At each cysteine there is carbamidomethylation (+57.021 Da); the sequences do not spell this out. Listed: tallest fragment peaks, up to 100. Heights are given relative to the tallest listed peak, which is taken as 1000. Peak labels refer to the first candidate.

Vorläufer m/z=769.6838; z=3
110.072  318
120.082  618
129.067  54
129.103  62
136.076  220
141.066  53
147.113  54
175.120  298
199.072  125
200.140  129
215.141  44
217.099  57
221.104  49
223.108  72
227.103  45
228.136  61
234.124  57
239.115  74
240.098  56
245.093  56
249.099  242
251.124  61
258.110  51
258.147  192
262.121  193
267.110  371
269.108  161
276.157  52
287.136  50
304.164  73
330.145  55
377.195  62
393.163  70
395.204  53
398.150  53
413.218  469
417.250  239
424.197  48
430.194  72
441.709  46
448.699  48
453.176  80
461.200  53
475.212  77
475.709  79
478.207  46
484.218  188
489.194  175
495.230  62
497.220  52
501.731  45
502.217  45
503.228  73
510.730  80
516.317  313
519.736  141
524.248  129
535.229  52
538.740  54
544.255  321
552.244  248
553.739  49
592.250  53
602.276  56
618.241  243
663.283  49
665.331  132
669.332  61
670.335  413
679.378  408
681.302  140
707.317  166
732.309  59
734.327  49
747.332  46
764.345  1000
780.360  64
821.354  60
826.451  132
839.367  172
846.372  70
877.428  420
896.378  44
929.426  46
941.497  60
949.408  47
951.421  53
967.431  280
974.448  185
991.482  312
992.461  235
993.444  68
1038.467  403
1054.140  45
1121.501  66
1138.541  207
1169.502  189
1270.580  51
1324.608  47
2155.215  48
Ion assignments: y1 147.113; y2 276.157; y3 413.218; y4 544.255; y5 707.317; y6 764.345; y7 877.428; y8 991.482; y9 1138.541; b6 681.302; b8 839.367; b9 967.431; b9²⁺ 484.218; b10 1038.467; b10²⁺ 519.736; b11 1169.502; y1-H2O 129.103; y2-H2O 258.147; y3-H2O 395.204; y8-NH3 974.448; y9-NH3 1121.501; b2-H2O 141.066; b6-H2O 663.283; b8-H2O 821.354; b9-H2O 949.408; b9-H2O²⁺ 475.212; b9-NH3²⁺ 475.709; b10-H2O²⁺ 510.730; NL-CO internal 200.140; NL internal 228.136; FN-CO internal 234.124; HE-CO internal 239.115; EQ-H2O internal 240.098; HE-H2O internal 249.099; EQ internal 258.110; FN internal 262.121; HE internal 267.110; MH internal 269.108; SAQ internal 287.136; MFN internal 393.163; MHE internal 398.150; QHSA internal 424.197; GYMH internal 489.194; immonium H 110.072; immonium F 120.082; immonium Y 136.076
Best candidate: ASEQQHSAQAMFNLGYMHEK
Certainty: very high
Formula: C98H147N29O32S2; Theoretical neutral mass: 2306.0208 Da; Precursor mass error: +3.8 ppm; Matched intensity: 62%; Protein match: Protein sel-1 homolog 1 (SEL1L, Q9UBV2); Residues: 657-676; Protein's organism: Homo sapiens; Observed mass: 2306.030 Da; Order not shown by the fragments: A1-H6, S7-A8

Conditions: Origin (species): Homo sapiens. Fragmentation | HCD.